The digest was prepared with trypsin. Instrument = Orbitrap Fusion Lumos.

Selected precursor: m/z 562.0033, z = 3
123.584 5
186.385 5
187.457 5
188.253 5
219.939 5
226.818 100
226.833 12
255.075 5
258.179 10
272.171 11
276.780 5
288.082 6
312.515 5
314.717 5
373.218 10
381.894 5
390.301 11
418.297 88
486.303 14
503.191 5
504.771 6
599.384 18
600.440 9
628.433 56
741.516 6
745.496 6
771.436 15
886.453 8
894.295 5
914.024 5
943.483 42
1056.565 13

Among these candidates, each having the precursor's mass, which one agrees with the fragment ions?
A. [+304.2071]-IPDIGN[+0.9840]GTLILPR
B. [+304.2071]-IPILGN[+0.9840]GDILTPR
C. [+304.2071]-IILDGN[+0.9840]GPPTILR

The answer is B.

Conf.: probable
Other contenders: [+304.2071]-LPILGN[+0.9840]GDILTPR (outside chance)
Peak annotations, assuming the first:
ion	m/z
y2	272.171
N[+0.9840]GD internal	288.082
y3	373.218
a1	390.301
b1	418.297
y4	486.303
y5	599.384
a3	600.440
b3	628.433
b4	741.516
y7	771.436
y8	886.453
y9	943.483
y10	1056.565